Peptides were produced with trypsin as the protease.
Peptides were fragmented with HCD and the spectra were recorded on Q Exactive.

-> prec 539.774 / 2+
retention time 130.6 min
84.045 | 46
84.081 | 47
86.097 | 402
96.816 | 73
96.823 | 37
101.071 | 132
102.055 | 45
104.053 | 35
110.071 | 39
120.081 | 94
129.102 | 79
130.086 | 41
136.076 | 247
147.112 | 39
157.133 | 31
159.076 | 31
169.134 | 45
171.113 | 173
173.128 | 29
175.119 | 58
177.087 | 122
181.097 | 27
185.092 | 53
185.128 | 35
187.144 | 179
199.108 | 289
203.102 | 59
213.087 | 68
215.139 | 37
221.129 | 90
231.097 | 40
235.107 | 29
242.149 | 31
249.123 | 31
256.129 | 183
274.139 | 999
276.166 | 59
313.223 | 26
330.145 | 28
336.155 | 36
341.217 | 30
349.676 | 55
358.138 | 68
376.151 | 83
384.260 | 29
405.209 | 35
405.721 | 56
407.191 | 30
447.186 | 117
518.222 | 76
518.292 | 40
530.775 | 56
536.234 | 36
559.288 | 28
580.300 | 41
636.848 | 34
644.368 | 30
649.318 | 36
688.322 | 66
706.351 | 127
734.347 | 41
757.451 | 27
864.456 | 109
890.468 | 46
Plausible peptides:
1) ETYAALGVPTG (prob. 0.99)
Mods: none
Molecular formula: C48H75N11O17
Theoretical neutral mass: 1077.5342 Da
Intensity explained: 61%
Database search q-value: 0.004
Residues the ladder does not order: E1-T2, Y3-A5, G7-V8, T10-G11
Identified fragments:
274.139: y3
86.097: imm. L/I
199.108: internal-PT
136.076: imm. Y
256.129: y3-H2O
171.113: internal-LG
177.087: y2
447.186: b4-H2O
376.151: b3-H2O
518.222: b5-H2O
213.087: b2-H2O
203.102: a2
84.045: imm. E-H2O
102.055: a1
231.097: b2
536.234: b5
336.155: internal-TYA
649.318: b6
185.128: internal-AL
159.076: y2-H2O
242.149: internal-ALG
157.133: internal-AL-CO
407.191: internal-TYAA
341.217: internal-ALGV
235.107: internal-YA
181.097: internal-PT-H2O